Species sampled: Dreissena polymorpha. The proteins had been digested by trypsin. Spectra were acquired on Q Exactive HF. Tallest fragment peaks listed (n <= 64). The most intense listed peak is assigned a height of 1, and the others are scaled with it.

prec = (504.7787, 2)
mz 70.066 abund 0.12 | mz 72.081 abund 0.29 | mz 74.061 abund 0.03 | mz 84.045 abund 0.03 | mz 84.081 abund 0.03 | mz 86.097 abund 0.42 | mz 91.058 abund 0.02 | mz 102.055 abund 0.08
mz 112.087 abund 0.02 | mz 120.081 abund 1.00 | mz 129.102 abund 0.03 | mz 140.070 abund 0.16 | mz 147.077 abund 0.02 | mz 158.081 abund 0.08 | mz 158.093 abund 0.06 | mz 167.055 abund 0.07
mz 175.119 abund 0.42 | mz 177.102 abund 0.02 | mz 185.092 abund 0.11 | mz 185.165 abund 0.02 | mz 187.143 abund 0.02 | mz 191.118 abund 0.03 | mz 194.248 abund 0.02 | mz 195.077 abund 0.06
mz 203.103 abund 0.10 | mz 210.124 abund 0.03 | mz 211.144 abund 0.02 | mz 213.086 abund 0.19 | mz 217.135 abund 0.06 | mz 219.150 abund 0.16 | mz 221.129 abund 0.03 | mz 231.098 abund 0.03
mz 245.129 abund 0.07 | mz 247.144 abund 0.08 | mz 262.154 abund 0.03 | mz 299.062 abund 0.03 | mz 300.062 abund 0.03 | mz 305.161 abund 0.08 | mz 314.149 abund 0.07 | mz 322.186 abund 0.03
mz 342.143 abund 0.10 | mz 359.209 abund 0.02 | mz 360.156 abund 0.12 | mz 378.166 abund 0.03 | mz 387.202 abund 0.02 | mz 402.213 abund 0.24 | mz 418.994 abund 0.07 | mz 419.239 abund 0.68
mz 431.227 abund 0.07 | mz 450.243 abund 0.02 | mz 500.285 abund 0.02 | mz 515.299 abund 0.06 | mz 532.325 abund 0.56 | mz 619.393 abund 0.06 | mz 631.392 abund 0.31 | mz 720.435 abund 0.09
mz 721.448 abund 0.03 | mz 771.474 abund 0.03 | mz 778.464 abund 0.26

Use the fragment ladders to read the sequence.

Neutral mass 1007.543 Da (precursor m/z 504.7787, 2+).

y series, C-terminal residue first, counted from water plus a proton (19.018):
y1 175.119: +156.101 = R
y2 322.186: +147.067 = F
y3 419.239: +97.053 = P
y4 532.325: +113.086 = L/I
y5 631.392: +99.067 = V
y6 778.464: +147.072 = F
Between the last y ion and the whole peptide (MH+): 230.09 = a mass that would fit E + T

b ions: N-terminus first, starting mass one proton (1.007):
b2 231.098: +230.091 = a mass that would fit E + T, or M + V
b3 378.166: +147.068 = F

Result: <gap 230.091>FVLPFR, incomplete where a mass is shown. Mass does not tell L from I, so L stands for either.

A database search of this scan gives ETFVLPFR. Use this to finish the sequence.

Gap 230.091 -> ET (230.090)
The peptide's calculated mass is 1007.544 Da.

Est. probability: 0.99
Annotation: 70.066 immonium P, 72.081 immonium V, 74.061 immonium T, 84.045 immonium E-18, 86.097 immonium L/I, 102.055 a1, 112.087 immonium R-17, 120.081 immonium F, 158.093 y1-17, 175.119 y1, 203.103 a2, 211.144 int(LP), 213.086 b2-18, 217.135 int(PF-28), 219.150 int(FV-28), 231.098 b2, 245.129 int(PF), 247.144 int(FV), 305.161 y2-17, 322.186 y2, 360.156 b3-18, 378.166 b3, 402.213 y3-17, 419.239 y3, 515.299 y4-17, 532.325 y4, 631.392 y5, 778.464 y6